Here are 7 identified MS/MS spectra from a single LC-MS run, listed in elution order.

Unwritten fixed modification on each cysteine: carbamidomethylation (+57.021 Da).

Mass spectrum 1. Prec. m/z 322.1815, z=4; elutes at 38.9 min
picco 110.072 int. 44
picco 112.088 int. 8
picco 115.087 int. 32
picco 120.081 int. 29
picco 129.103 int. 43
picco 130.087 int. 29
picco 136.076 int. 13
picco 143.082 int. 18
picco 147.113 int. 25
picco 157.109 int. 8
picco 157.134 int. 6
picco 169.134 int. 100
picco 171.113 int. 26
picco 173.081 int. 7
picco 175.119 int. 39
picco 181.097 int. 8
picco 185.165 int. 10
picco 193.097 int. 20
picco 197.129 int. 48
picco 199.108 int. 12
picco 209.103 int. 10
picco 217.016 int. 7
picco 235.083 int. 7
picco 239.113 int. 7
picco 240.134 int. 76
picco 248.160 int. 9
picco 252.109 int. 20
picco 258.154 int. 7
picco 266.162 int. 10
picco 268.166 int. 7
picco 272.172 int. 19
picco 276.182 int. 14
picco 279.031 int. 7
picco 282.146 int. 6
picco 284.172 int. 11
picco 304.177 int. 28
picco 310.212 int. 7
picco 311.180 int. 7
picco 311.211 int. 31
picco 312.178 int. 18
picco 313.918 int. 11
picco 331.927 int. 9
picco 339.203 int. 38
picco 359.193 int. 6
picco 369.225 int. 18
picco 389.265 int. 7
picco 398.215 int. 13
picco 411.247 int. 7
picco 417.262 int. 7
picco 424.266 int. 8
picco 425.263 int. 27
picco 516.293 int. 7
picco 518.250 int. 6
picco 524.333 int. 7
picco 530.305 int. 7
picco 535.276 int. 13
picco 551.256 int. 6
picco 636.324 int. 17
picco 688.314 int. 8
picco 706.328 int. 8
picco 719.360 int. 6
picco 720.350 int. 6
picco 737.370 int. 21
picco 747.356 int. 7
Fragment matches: 147.11 [y1], 284.17 [y2], 398.22 [y3], 535.28 [y4], 636.32 [y5], 737.37 [y6], 143.08 [b2], 240.13 [b3], 339.20 [b4], 129.10 [y1-H2O], 130.09 [y1-NH3], 266.16 [y2-H2O], 518.25 [y4-NH3], 719.36 [y6-H2O], 115.09 [a2], 311.21 [a4], 268.17 [APV internal], 310.21 [PVL internal], 551.26 [PTTHN internal], 688.31 [PTTHNH internal], 110.07 [immonium H]
Proposed sequence: AAPVLPTTHNHK (firm, 99%)
From protein: Tyrosine-protein kinase ABL2 (ABL2, P42684)
Order not shown by the fragments: L5-P6

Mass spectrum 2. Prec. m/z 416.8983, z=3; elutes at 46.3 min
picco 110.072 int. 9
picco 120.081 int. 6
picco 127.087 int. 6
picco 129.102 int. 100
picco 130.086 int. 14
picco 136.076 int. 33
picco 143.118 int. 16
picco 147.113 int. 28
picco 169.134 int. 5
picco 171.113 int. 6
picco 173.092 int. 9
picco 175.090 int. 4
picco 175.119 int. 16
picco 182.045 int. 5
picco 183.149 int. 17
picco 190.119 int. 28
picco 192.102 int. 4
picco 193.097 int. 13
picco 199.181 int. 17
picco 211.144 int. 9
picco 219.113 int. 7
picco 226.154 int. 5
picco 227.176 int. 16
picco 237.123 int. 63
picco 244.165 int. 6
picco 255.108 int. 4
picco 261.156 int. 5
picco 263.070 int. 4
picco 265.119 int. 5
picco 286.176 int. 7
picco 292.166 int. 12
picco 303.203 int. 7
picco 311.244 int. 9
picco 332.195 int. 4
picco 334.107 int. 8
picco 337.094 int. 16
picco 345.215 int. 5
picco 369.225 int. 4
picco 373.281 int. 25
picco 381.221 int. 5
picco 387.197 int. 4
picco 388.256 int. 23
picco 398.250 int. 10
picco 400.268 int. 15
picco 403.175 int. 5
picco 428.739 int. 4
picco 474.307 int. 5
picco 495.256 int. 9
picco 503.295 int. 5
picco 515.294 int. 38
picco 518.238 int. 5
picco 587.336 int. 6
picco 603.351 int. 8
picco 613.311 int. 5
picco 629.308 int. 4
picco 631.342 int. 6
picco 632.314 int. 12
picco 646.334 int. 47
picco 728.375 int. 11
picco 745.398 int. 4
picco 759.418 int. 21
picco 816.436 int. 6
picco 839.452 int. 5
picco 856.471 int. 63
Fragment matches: 147.11 [y1], 244.17 [y2], 400.27 [y3], 515.29 [y4], 646.33 [y5], 759.42 [y6], 856.47 [y7], 428.74 [y7++], 265.12 [b2], 603.35 [b5], 129.10 [y1-H2O], 130.09 [y1-NH3], 226.15 [y2-H2O], 629.31 [y5-NH3], 839.45 [y7-NH3], 237.12 [a2], 183.15 [PL-CO internal], 211.14 [PL internal], 292.17 [YK internal], 403.18 [MDR internal], 613.31 [PLMDR internal], 136.08 [immonium Y]
Proposed sequence: TYKPLMDRPK (firm, 99%)
From protein: tRNA pseudouridine(38/39) synthase (PUS3, Q9BZE2)
Order not shown by the fragments: T1-Y2

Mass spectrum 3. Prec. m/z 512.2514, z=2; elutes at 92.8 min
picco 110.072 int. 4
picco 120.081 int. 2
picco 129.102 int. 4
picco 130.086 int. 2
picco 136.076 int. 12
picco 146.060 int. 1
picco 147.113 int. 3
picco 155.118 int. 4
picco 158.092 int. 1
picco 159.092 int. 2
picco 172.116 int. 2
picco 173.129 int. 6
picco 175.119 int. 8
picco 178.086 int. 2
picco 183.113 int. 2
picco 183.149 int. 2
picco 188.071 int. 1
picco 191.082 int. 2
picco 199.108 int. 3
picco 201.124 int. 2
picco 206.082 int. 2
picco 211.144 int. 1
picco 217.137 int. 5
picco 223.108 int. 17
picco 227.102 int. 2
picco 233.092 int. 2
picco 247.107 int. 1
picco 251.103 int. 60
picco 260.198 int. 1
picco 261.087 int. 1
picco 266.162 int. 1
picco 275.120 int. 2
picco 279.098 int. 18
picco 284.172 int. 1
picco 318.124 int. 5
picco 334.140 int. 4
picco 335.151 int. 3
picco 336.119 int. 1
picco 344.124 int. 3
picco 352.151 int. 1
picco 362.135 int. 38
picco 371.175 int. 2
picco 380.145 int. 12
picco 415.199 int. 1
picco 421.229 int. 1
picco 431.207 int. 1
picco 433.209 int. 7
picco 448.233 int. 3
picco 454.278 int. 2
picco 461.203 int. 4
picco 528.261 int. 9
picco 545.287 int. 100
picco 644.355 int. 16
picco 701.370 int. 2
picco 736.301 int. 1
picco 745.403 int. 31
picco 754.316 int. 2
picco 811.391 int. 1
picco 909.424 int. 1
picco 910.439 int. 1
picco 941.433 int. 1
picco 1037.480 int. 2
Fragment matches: 175.12 [y1], 335.15 [y2], 448.23 [y3], 545.29 [y4], 644.36 [y5], 745.40 [y6], 279.10 [b2], 380.15 [b3], 158.09 [y1-NH3], 318.12 [y2-NH3], 431.21 [y3-NH3], 528.26 [y4-NH3], 261.09 [b2-H2O], 362.14 [b3-H2O], 461.20 [b4-H2O], 251.10 [a2], 352.15 [a3], 173.13 [TV-CO internal], 183.11 [TV-H2O internal], 183.15 [PL-CO internal], 201.12 [TV internal], 211.14 [PL internal], 371.18 [PLC internal], 136.08 [immonium Y]
Proposed sequence: DYTVPLCR (firm, 99%)
From protein: Mitogen-activated protein kinase kinase kinase 21 (MAP3K21, Q5TCX8)
Order not shown by the fragments: D1-Y2

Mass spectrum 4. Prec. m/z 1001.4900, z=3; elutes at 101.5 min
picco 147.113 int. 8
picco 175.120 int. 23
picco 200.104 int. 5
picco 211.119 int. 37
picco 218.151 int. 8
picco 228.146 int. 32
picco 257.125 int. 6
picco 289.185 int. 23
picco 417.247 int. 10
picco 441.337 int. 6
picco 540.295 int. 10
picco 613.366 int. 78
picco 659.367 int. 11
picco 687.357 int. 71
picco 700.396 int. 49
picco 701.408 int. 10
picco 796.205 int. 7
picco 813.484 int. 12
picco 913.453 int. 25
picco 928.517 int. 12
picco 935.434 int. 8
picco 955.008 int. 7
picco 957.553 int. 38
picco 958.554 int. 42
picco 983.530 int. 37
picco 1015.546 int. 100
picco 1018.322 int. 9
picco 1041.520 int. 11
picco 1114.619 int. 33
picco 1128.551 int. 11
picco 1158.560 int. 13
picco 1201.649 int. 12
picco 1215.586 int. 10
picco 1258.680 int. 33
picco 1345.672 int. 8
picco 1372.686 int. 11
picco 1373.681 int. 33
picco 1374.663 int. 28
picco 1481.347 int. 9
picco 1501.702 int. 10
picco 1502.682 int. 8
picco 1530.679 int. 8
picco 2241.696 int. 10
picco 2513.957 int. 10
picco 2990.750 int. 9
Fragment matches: 147.11 [y1], 218.15 [y2], 289.19 [y3], 417.25 [y4], 613.37 [y6], 700.40 [y7], 813.48 [y8], 928.52 [y9], 1015.55 [y10], 1114.62 [y11], 1201.65 [y12], 1258.68 [y13], 1373.68 [y14], 1158.56 [y23++], 228.15 [b2], 540.30 [b5], 687.36 [b6], 913.45 [b8], 1041.52 [b9], 1128.55 [b10], 1215.59 [b11], 1501.70 [b14], 211.12 [b2-NH3], 659.37 [a6], 200.10 [AQ internal], 257.13 [QQ internal]
Proposed sequence: ARPSQFPEQSSSAQQN(deam)GSVSDISPVQAAK (good, 95%)
From protein: Kinesin-like protein KIF2A (KIF2A, O00139)
Order not shown by the fragments: A1-R2, P3-Q5, P7-E8, S12-Q14, P24-V25

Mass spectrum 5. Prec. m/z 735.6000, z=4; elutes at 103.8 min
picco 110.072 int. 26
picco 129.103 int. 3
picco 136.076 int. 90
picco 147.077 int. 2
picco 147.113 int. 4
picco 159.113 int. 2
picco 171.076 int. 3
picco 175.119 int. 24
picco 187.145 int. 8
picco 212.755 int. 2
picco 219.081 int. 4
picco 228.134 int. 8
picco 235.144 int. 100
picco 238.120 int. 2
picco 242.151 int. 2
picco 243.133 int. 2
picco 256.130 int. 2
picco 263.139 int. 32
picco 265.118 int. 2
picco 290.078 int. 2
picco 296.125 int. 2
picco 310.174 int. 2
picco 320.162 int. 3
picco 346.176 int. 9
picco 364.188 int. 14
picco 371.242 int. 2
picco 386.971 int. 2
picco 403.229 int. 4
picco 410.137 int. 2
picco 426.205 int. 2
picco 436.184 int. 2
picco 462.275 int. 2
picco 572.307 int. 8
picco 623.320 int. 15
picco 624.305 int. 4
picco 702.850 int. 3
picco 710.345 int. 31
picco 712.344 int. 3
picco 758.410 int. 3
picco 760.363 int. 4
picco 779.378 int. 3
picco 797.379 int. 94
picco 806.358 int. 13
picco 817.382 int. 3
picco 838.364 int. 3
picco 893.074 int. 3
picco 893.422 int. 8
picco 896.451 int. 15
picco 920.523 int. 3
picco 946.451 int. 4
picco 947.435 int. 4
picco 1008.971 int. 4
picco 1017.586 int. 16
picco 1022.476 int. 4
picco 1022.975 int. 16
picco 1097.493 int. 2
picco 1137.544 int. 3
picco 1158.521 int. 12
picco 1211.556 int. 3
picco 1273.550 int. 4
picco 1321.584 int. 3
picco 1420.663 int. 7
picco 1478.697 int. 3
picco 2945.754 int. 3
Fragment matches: 175.12 [y1], 403.23 [y3], 623.32 [y5], 710.35 [y6], 797.38 [y7], 896.45 [y8], 702.85 [y13++], 760.36 [y14++], 893.07 [y23+++], 947.44 [y24+++], 263.14 [b2], 364.19 [b3], 1420.66 [b11], 1022.48 [b17++], 779.38 [y7-H2O], 346.18 [b3-H2O], 817.38 [b7-H2O], 235.14 [a2], 228.13 [LN internal], 265.12 [YT internal], 320.16 [GYV internal], 110.07 [immonium H], 136.08 [immonium Y]
Proposed sequence: VYTLNEDRQWDDRGTGHVSSGYVER (good, 90%)
From protein: Serine/threonine-protein phosphatase 4 regulatory subunit 3A (PPP4R3A, Q6IN85)
Order not shown by the fragments: L4-D11, R13-H17, G21-Y22, V23-E24

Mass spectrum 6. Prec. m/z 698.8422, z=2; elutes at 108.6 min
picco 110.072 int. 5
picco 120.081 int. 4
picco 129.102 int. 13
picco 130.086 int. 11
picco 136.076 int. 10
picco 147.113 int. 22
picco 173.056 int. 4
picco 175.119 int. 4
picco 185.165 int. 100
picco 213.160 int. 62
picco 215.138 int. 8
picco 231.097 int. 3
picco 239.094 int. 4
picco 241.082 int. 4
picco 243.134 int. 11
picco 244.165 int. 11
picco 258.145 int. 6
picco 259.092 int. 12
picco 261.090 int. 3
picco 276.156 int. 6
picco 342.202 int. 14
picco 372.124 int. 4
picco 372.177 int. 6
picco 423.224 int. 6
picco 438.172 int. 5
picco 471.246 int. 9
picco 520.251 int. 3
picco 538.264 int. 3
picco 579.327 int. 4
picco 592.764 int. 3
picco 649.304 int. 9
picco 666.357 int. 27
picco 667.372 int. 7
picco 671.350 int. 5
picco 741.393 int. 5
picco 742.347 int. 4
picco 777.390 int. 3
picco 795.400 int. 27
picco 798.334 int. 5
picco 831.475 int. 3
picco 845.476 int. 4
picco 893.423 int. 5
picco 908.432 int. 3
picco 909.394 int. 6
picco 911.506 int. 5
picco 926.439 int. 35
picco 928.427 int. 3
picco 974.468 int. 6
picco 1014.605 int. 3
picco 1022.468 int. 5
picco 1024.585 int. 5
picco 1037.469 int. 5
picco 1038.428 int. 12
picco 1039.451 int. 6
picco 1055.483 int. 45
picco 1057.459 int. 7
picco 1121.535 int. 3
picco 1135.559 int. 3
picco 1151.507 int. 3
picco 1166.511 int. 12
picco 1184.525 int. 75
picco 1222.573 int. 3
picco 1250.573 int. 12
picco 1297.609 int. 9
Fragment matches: 147.11 [y1], 276.16 [y2], 423.22 [y3], 579.33 [y4], 666.36 [y5], 795.40 [y6], 926.44 [y7], 1055.48 [y8], 1184.53 [y9], 592.76 [y9++], 1297.61 [y10], 649.30 [y10++], 213.16 [b2], 342.20 [b3], 471.25 [b4], 974.47 [b8], 1121.54 [b9], 1250.57 [b10], 129.10 [y1-H2O], 130.09 [y1-NH3], 258.15 [y2-H2O], 777.39 [y6-H2O], 908.43 [y7-H2O], 1037.47 [y8-H2O], 1166.51 [y9-H2O], 185.17 [a2], 1222.57 [a10], 215.14 [LE-CO internal], 231.10 [EE-CO internal], 241.08 [EE-H2O internal], 243.13 [LE internal], 259.09 [EE internal], 261.09 [EM internal], 372.18 [LEE internal], 520.25 [ESRF internal], 120.08 [immonium F]
Proposed sequence: VLEEMESRFEK (firm, 99%)
From protein: Protein lin-7 homolog C (LIN7C, Q9NUP9)
Order not shown by the fragments: none

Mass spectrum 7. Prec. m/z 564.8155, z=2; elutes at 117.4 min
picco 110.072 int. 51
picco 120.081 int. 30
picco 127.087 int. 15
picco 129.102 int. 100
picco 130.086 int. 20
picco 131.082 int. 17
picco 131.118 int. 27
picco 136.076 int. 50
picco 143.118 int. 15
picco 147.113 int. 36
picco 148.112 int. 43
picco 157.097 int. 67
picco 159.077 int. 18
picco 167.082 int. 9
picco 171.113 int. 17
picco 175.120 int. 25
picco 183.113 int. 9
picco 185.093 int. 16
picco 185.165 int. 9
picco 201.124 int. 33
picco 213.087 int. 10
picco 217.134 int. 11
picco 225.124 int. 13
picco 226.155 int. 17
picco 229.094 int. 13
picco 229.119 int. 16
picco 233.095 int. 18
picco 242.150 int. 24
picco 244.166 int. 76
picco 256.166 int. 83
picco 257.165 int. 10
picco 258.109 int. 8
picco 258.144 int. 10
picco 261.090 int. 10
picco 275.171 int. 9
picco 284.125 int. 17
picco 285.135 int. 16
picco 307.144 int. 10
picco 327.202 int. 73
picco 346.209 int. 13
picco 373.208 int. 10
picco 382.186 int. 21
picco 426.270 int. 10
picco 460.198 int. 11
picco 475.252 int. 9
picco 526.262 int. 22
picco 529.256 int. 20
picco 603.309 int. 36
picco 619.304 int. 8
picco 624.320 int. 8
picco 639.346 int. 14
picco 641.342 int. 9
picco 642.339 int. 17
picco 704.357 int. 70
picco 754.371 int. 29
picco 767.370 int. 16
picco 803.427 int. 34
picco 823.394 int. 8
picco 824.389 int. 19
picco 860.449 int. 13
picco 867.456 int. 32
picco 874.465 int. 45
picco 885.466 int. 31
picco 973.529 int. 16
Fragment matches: 147.11 [y1], 275.17 [y2], 346.21 [y3], 475.25 [y4], 603.31 [y6], 704.36 [y7], 803.43 [y8], 874.47 [y9], 973.53 [y10], 129.10 [y1-H2O], 130.09 [y1-NH3], 258.14 [y2-NH3], 258.11 [GAE internal]
Proposed sequence: (ac)-IVAVTGAEAQK (firm, 99%)
From protein: Alanine--tRNA ligase, cytoplasmic (AARS1, P49588)
Order not shown by the fragments: G6-A7

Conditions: Sampled organism(s): Homo sapiens. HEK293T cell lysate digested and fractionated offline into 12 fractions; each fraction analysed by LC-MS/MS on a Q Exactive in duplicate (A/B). Recorded for this sample: strain: HEK293T; material: cells; method: Q Exactive, data-dependent MS/MS. The protease here was trypsin. Fragmentation = HCD.